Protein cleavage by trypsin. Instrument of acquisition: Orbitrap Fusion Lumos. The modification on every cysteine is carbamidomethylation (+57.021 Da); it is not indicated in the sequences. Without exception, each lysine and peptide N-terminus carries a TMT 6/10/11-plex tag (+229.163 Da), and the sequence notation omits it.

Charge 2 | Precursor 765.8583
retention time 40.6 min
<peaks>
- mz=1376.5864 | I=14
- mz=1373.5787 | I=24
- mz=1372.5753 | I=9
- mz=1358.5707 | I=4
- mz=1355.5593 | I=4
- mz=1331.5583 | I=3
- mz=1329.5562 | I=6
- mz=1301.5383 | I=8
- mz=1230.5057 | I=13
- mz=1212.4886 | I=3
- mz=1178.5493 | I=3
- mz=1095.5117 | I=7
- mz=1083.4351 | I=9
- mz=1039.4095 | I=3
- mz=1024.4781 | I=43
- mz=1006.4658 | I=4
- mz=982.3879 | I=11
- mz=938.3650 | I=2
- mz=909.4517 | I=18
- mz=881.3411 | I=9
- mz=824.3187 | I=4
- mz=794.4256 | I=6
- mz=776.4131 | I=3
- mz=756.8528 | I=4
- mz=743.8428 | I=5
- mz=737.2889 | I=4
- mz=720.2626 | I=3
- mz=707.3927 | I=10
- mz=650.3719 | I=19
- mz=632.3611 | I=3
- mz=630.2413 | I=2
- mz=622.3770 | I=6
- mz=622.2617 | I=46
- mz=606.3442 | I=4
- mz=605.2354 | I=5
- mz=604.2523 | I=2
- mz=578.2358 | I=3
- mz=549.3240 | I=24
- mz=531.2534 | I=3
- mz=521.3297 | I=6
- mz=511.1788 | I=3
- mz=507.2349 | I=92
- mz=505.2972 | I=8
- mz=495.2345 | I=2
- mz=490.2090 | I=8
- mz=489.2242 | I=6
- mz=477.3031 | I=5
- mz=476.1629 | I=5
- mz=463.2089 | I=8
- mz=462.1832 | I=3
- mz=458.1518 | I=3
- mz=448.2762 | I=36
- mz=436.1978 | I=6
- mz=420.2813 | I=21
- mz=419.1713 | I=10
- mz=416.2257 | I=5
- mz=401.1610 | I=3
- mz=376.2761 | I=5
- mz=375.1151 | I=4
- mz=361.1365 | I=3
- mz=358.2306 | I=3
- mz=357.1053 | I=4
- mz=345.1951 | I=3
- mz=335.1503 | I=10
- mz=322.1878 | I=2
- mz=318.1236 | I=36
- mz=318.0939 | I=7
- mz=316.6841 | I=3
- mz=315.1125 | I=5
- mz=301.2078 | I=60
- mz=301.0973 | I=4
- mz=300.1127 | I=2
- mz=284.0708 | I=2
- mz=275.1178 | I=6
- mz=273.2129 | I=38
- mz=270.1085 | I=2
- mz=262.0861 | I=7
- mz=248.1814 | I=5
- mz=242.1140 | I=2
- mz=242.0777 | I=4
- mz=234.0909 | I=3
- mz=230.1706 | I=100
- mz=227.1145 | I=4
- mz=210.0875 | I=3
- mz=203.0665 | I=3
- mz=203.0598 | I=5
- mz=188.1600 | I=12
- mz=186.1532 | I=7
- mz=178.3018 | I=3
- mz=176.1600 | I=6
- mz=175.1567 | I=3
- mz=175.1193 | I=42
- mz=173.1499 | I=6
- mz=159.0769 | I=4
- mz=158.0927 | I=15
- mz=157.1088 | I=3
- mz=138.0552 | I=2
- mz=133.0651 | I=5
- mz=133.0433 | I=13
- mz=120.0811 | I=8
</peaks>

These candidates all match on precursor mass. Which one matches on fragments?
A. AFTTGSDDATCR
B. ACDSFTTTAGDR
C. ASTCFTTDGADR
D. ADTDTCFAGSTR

A.

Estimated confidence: high
Ion assignments: 230.1706 -> whole tag, 507.2349 -> y4, 301.2078 -> b1, 622.2617 -> y5, 1024.4781 -> b8, 175.1193 -> y1, 273.2129 -> a1, 448.2762 -> b2, 318.1236 -> y2-NH3, 549.3240 -> b3, 420.2813 -> a2, 650.3719 -> b4, 909.4517 -> b7, 158.0927 -> y1-NH3, 133.0433 -> C(cam) immonium, 1230.5057 -> y11, 982.3879 -> y9, 335.1503 -> y2, 707.3927 -> b5, 419.1713 -> y3-NH3, 1083.4351 -> y10, 881.3411 -> y8, 120.0811 -> F immonium, 490.2090 -> y4-NH3, 262.0861 -> internal-TC, 318.0939 -> internal-SDD, 1095.5117 -> b9, 436.1978 -> y3, 521.3297 -> a3, 489.2242 -> y4-H2O, 794.4256 -> b6, 622.3770 -> a4, 605.2354 -> y5-NH3, 737.2889 -> y6, 375.1151 -> internal-GSDD, 159.0769 -> internal-TG, 756.8528 -> precursor-H2O++, 1006.4658 -> b8-H2O, 824.3187 -> y7, 157.1088 -> y1-H2O, 1178.5493 -> b10-H2O, 1212.4886 -> y11-H2O, 776.4131 -> b6-H2O, 234.0909 -> internal-TC-CO, 361.1365 -> internal-TGSD, 632.3611 -> b4-H2O, 203.0665 -> internal-SD, 720.2626 -> y6-NH3, 604.2523 -> y5-H2O